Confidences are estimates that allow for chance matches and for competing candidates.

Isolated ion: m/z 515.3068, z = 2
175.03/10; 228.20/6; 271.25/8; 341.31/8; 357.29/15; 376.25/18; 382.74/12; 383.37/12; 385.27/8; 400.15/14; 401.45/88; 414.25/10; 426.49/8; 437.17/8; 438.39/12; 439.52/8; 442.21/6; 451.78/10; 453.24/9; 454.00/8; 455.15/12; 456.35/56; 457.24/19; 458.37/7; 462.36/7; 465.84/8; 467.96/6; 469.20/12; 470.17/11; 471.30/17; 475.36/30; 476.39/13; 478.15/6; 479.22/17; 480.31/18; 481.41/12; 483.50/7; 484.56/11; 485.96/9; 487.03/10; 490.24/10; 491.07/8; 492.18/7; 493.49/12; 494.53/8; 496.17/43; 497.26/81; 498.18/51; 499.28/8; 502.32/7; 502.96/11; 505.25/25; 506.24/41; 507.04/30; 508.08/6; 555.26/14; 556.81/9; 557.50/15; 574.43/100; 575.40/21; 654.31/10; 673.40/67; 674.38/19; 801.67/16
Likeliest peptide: VEKVVVSNR
Est. probability: 0.99
Mods: none | Precursor mass error: +1.2 ppm | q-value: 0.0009 | Species: Mus musculus | Observed mass: 1028.599 Da
Peak annotations:
  175.03 y1
  271.25 y2-H2O
  357.29 b3
  376.25 y3
  401.45 y7++
  438.39 b4-H2O
  456.35 b4
  457.24 b4 isotope
  465.84 y8++
  475.36 y4
  476.39 y4 isotope
  506.24 parent-H2O++
  574.43 y5
  575.40 y5 isotope
  673.40 y6
  674.38 y6 isotope
  801.67 y7

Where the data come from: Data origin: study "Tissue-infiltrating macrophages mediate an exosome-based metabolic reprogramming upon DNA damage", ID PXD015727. Taxonomy: Mus musculus. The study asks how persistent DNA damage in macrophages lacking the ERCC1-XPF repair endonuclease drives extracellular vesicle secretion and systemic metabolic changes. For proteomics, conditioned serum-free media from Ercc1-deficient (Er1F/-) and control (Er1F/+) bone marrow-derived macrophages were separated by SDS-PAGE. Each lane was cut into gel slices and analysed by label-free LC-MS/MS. Recorded for this sample: run type: fraction series; material: bone marrow-derived macrophage conditioned medium; medium: serum-free medium; time: 24 hours culture; extract: SDS-PAGE gel slices, in-gel trypsin digest. Cleavage enzyme: trypsin. Mass spectrometer used: LTQ Orbitrap. The fragment scans are low resolution (about ±0.5 m/z).